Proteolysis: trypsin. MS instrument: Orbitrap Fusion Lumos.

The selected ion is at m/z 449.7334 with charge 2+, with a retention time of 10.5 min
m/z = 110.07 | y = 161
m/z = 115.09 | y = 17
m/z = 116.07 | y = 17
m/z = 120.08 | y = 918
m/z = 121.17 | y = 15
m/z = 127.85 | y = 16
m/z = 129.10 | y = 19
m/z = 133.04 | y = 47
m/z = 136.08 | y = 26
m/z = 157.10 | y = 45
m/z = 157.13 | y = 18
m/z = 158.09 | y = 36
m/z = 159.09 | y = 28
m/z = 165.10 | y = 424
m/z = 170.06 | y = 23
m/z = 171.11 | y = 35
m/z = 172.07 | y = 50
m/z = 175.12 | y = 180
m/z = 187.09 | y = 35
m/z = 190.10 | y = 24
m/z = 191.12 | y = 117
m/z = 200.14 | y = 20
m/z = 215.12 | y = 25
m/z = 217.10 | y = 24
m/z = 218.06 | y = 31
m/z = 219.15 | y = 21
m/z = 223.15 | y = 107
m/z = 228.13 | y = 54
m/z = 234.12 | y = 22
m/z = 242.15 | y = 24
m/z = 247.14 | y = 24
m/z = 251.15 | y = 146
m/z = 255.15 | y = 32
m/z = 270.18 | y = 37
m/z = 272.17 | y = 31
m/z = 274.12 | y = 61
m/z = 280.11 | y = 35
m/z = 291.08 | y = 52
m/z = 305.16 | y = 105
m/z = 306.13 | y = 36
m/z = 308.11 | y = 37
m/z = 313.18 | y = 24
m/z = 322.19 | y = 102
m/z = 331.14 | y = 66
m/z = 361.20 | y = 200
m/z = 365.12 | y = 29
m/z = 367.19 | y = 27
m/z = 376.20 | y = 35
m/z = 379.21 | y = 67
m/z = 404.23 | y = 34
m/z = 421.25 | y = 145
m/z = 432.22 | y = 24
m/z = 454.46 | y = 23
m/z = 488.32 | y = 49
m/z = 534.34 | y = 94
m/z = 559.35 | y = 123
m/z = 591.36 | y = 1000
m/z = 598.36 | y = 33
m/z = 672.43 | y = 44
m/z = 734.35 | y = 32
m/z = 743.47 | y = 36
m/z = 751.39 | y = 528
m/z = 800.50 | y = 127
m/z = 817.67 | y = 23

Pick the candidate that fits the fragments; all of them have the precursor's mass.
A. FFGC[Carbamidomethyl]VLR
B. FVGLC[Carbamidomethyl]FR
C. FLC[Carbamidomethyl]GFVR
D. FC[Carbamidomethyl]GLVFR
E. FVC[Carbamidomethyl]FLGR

Option: D; peptide: FC[Carbamidomethyl]GLVFR.

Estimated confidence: confident
Fragment ions:
175.12  y1
322.19  y2
421.25  y3
534.34  y4
591.36  y5
751.39  y6
376.20  y6++
308.11  b2
365.12  b3
158.09  y1-NH3
305.16  y2-NH3
404.23  y3-NH3
280.11  a2
171.11  GL internal
218.06  C[Carbamidomethyl]G internal
219.15  VF-CO internal
247.14  VF internal
270.18  GLV internal
331.14  C[Carbamidomethyl]GL internal
120.08  F immonium
133.04  C(cam) immonium